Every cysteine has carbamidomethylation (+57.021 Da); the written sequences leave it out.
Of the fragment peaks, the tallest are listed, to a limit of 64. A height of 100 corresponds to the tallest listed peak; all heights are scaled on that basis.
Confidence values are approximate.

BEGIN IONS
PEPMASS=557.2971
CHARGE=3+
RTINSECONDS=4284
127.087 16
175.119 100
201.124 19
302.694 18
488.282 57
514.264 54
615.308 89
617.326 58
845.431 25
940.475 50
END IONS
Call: LREDTPIDLEIAER
Posterior probability: 99%
Close rivals: none in contention
Modified residues: none
Chemical formula: C71H120N20O26
Monoisotopic mass: 1668.8683 Da
Bond coverage: 7 of 13
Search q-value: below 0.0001
Observed mass: 1668.869 Da
Order taken from the database: L1-D4, P6-I7, I11-E13
Peak annotations: 175.119 is y1 | 488.282 is y4 | 617.326 is y5 | 845.431 is y7 | 514.264 is b4 | 615.308 is b5 | 940.475 is b8 | 127.087 is b2-NH3^2

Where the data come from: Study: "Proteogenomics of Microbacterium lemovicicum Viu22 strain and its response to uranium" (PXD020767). This one is from Microbacterium sp. LEw-1055. Peptides were produced with trypsin as the protease. Which instrument? Q Exactive HF.